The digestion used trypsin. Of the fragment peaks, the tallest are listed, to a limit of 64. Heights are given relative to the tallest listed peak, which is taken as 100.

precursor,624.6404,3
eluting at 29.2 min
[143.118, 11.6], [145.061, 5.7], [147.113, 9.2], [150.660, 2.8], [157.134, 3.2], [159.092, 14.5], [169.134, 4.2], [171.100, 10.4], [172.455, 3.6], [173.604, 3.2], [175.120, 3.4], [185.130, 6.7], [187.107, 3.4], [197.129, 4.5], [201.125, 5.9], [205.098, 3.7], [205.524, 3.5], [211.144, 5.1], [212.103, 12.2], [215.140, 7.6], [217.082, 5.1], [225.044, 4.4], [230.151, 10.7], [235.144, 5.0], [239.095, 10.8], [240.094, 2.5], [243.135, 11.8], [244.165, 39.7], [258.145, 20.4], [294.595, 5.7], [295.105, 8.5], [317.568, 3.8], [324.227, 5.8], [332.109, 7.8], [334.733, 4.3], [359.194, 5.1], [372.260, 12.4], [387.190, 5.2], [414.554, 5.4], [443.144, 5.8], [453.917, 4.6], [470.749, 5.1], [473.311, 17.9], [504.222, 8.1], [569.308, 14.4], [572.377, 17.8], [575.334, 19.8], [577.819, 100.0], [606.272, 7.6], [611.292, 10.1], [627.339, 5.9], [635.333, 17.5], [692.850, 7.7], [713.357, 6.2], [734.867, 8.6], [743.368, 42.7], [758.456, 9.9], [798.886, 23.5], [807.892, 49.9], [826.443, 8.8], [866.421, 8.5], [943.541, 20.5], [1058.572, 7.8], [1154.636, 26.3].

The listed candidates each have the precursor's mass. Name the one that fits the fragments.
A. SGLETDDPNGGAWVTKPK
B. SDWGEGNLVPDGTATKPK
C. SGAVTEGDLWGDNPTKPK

Result: A, SGLETDDPNGGAWVTKPK. Totals of matched b and y ions: 16 for A, 4 for B and 5 for C.

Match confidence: 0.99
Ions assigned: y11 2+ = 577.819 | y15 2+ = 807.892 | y14 2+ = 743.368 | y2 = 244.165 | y11 = 1154.636 | y15-H2O 2+ = 798.886 | y9 = 943.541 | b3 = 258.145 | y4 = 473.311 | y5 = 572.377 | y12 2+ = 635.333 | imm. W = 159.092 | y11-NH3 2+ = 569.308 | y3 = 372.260 | internal PN = 212.103 | internal LE = 243.135 | a3 = 230.151 | y6 = 758.456 | y1 = 147.113 | internal TDD = 332.109 | y13 2+ = 692.850 | internal LE-CO = 215.140 | internal VT = 201.125 | b2 = 145.061 | b4 = 387.190 | a4 = 359.194 | internal TD = 217.082